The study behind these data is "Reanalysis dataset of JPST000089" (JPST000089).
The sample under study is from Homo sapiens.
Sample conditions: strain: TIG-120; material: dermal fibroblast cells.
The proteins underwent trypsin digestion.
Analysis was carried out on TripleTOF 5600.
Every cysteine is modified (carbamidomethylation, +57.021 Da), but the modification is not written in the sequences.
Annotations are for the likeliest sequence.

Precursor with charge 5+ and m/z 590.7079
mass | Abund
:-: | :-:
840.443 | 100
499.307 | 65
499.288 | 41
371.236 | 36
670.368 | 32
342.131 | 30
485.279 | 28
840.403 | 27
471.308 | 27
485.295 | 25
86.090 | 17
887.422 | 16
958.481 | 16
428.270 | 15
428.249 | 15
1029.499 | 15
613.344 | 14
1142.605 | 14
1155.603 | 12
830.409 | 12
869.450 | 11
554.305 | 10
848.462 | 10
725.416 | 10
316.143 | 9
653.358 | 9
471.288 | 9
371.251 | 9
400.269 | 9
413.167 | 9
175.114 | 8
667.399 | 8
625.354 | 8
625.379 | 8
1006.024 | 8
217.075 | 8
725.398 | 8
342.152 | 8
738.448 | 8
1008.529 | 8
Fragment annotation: y3 371.236, y4 485.279, y5 613.344, y6 670.368, y7 830.409, y8 887.422, y10 1029.499, y11 1142.605, y16(2+) 848.462, y19(2+) 1006.024, b4 428.270, b5 499.307, b7 725.398, b8 840.443, b10-18 1008.529, a4 400.269, a5 471.308, int(PED) 342.131, int(APED) 413.167
Potential peptides:
#1 RATVAPEDVSEVIFGHVLAAGCGQNPVR (high)
Modifications: only the fixed ones
Calculated monoisotopic mass: 2948.4927 Da
Bonds covered: 14 of 27
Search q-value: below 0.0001
Protein: Acetyl-CoA acetyltransferase, cytosolic (ACAT2, Q9BWD1)
Protein positions: 44-71
Species: Homo sapiens
Precursor neutral mass: 2948.503 Da